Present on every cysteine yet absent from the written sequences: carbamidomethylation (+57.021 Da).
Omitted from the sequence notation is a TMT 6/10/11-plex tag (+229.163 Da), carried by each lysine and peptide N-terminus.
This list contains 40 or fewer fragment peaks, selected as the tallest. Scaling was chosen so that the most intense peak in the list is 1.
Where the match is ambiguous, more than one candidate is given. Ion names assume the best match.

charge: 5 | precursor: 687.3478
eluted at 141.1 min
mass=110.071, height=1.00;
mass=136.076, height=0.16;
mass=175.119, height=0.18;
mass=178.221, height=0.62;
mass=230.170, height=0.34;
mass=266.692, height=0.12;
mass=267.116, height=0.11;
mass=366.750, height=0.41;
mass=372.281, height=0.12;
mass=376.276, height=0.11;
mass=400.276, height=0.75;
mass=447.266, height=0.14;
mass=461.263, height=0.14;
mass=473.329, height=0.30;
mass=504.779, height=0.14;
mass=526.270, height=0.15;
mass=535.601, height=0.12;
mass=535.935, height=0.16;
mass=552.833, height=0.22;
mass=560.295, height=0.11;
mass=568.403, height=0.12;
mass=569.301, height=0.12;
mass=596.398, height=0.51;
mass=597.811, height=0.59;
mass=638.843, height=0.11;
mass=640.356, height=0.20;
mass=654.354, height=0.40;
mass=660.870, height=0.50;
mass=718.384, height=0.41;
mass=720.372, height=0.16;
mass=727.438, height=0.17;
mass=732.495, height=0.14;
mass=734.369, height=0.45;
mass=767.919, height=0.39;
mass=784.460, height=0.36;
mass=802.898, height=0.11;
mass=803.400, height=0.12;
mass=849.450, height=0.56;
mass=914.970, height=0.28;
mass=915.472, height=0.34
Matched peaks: 175.119 = y1, 732.495 = y4, 366.750 = y4++, 552.833 = y8++, 660.870 = y10++, 718.384 = y11++, 767.919 = y12++, 849.450 = y13++, 914.970 = y14++, 400.276 = b2, 596.398 = b4, 727.438 = b5, 784.460 = b6, 461.263 = b7++, 504.779 = b8++, 569.301 = b9++, 597.811 = b10++, 654.354 = b11++, 734.369 = b12++, 802.898 = b13++, 535.601 = b13+++, 560.295 = b9-H2O++, 372.281 = a2, 568.403 = a4, 110.071 = Imm-H, 136.076 = Imm-Y, 230.170 = cleaved tag, 535.935 = b13+++ 13C, 803.400 = b13++ 13C, 915.472 = y14++ 13C
Candidate sequences: {"GIPVMGHSEGICHMYVDSEASVDKVTR": 0.99}
Calculated mass: 3431.7042 Da | Share of listed intensity explained: 82% | Measured neutral mass: 3431.703 Da | Order taken from the database: G1-I2, P3-V4, S18-E19, A20-D23, K24-T26

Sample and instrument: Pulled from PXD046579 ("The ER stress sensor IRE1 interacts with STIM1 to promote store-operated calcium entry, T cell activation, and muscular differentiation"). Sample source (organism): Mus musculus. Conditions of this sample: strain: mouse embryonic fibroblasts; material: cells; medium: 25 mM glucose medium; extract: Fe-NTA phosphopeptide enrichment; mixed genotypes: IRE1 knockout and IRE1 knockout with IRE1-HA re-expression. Digest: trypsin. Spectra from Orbitrap Fusion Lumos, fragmentation method HCD.